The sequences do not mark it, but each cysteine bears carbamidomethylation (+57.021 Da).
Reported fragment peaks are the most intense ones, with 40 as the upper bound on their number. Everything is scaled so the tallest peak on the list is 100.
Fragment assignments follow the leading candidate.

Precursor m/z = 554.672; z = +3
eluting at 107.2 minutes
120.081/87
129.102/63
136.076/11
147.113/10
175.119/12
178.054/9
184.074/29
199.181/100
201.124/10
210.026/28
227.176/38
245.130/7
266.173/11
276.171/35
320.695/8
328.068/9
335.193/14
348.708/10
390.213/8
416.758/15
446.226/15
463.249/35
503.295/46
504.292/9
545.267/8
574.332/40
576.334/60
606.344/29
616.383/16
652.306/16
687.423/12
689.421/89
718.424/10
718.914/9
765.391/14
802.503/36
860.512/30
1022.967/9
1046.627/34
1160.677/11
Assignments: 147.113 y1 +K, 335.193 y3 +ST, 463.249 y4 +Q, 576.334 y5 +I, 689.421 y6 +L, 802.503 y7 +I, 1046.627 y9 +PF, 1160.677 y10 +N, 718.424 y12++ +FK, 227.176 b2 +II, 616.383 b5 +FKN, 860.512 b7 +PF, 129.102 y1-H2O, 446.226 y4-NH3, 348.708 b6-NH3++, 199.181 a2, 245.130 internal PF, 276.171 internal FK, 390.213 internal FKN, 503.295 internal IFKN, 120.081 F immonium
Leading candidate: IIFKNPFILIQSTK
ID confidence: 99%
Theoretical neutral mass: 1660.9916 Da | Protein: Transcription termination factor 1, mitochondrial (MTERF1, Q99551) | Position in protein: 237-250 | Organism: Homo sapiens | Stretches of unproven order: F3-K4, P6-F7, S12-T13

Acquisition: Sample from Homo sapiens. Sample conditions: treatment: SP1 motif DNA; method: label-free; reduction/alkylation: DTT and iodoacetamide. Cleavage enzyme: trypsin. The experiment used HCD for fragmentation.